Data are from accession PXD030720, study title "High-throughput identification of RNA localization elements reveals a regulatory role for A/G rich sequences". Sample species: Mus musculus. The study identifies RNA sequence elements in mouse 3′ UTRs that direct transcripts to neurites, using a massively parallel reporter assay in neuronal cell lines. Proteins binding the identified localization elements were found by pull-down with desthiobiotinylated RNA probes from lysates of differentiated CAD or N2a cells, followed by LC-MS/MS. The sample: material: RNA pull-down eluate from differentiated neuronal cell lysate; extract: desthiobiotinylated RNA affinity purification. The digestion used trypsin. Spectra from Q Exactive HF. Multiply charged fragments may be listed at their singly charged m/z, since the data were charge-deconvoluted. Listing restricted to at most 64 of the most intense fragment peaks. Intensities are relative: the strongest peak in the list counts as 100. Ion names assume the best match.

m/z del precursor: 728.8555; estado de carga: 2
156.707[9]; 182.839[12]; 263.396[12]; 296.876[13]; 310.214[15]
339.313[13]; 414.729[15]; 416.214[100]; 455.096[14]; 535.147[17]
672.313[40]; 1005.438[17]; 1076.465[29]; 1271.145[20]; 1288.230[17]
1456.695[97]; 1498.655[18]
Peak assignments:
mz,ion
1005.44,y(9)
1076.47,y(10)
672.31,y(13)²⁺
310.21,b(3)
1456.70,precursor
Shortlist:
1) LPVAADEQTGNGER (confidence 90%)
Theoretical neutral mass: 1455.6954 Da
Explained intensity: 43%
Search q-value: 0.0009
Protein's organism: Mus musculus
Neutral mass: 1455.696 Da
Order not fixed by the main ion series: P2-V3, D6-R14